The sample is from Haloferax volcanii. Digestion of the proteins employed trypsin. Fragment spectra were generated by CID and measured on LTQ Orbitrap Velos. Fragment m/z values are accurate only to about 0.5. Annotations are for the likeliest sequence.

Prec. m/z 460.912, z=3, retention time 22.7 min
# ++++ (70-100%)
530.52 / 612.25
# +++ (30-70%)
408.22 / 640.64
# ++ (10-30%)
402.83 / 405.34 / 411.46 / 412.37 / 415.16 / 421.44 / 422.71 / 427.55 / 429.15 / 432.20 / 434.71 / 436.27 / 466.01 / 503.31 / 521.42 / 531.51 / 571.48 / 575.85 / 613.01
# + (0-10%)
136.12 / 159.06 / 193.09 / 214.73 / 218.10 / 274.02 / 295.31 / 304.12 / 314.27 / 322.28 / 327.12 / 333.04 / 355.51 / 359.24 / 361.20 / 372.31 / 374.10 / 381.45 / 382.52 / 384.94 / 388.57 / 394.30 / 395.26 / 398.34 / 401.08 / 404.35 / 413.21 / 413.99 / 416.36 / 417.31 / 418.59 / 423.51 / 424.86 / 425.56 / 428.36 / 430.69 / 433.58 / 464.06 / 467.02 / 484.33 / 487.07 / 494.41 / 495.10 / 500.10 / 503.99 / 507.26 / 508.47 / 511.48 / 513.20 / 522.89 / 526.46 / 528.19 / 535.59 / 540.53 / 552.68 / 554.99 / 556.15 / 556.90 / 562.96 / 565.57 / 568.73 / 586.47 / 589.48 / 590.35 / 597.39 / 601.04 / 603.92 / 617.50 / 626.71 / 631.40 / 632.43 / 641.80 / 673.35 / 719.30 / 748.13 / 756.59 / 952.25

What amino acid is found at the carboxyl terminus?
R, that is, arginine.

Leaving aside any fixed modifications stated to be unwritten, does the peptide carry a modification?
No.

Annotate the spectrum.
430.69	y_7^2
466.01	y_8^2
530.52	y_9^2
612.25	y_10^2
408.22	y_10^3
640.64	y_11^2
427.55	y_11^3
159.06	b_2
322.28	b_3
521.42	y_9-H2O^2
421.44	y_7-H2O^2 or y_11-H2O^3
136.12	imm(Y)

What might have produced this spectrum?
TGYEASKLARER (confidence 99%)

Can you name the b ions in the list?
b2 and b3.

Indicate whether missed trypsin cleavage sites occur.
The chain stayed uncut after K7 and R10, which makes 2.

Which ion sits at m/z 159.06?
Assignment for m/z 159.06: b_2, i.e. the first 2 residues (TG), charge 1+.